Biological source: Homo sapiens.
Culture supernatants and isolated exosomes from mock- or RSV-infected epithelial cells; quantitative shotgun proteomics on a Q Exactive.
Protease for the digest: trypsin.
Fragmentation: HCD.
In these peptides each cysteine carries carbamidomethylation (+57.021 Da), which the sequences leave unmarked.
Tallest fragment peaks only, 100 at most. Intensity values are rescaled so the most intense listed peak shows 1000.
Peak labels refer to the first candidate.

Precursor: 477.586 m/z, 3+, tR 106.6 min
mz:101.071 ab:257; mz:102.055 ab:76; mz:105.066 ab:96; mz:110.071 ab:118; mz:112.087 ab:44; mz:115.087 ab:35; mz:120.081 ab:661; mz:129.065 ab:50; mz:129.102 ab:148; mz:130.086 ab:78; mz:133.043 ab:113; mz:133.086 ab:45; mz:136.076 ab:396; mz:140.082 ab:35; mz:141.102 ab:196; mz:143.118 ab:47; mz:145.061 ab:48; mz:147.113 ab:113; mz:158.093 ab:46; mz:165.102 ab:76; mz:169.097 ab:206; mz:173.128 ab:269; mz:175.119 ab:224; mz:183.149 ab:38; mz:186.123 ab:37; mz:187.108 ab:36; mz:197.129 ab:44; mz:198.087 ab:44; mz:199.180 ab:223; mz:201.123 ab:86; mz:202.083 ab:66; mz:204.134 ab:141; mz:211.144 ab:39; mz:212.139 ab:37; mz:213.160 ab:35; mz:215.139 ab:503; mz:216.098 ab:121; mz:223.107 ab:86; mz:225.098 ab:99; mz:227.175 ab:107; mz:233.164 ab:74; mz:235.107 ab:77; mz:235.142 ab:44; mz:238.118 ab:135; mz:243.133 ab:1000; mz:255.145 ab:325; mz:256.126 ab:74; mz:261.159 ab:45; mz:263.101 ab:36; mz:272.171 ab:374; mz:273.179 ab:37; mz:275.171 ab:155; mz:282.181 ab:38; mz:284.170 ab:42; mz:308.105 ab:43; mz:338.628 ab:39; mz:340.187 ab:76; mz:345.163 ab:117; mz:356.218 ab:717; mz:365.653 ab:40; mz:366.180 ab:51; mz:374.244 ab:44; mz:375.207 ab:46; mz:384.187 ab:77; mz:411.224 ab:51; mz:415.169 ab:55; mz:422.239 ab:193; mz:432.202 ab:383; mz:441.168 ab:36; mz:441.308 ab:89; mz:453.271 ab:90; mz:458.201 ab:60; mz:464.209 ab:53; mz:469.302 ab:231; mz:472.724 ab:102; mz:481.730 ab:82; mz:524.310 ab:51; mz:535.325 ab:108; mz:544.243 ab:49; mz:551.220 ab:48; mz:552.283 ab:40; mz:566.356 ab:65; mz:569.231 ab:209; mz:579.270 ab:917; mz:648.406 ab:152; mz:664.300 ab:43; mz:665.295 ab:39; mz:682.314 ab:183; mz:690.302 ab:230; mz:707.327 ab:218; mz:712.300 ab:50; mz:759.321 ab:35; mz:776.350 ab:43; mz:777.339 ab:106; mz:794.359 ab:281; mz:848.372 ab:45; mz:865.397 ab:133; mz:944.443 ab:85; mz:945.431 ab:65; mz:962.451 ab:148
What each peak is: 175.119: y1; 272.171: y2; 432.202: y3; 579.270: y4; 707.327: y5; 794.359: y6; 865.397: y7; 962.451: y8; 481.730: y8²⁺; 243.133: b2; 356.218: b3; 469.302: b4; 566.356: b5; 158.093: y1-NH3; 255.145: y2-NH3; 690.302: y5-NH3; 776.350: y6-H2O; 777.339: y6-NH3; 848.372: y7-NH3; 944.443: y8-H2O; 945.431: y8-NH3; 472.724: y8-H2O²⁺; 215.139: a2; 441.308: a4; 141.102: internal PA-CO; 169.097: internal PA; 183.149: internal IP-CO; 198.087: internal SQ-H2O; 199.180: internal II-CO; 211.144: internal IP; 216.098: internal SQ; 227.175: internal II; 238.118: internal PAS-H2O; 256.126: internal PAS; 282.181: internal IPA; 308.105: internal FC; 384.187: internal PASQ; 453.271: internal EIIP; 101.071: immonium Q; 102.055: immonium E; 112.087: immonium R-NH3; 120.081: immonium F; 133.043: immonium C(cam)
Putative peptide: LEIIPASQFCPR (confident, 99%)
Modifications: only the fixed ones | Formula: C64H103N17O18S | Share of listed intensity explained: 66% | Source protein: C-X-C motif chemokine 10 (CXCL10, P02778) | Order taken from the database: L1-E2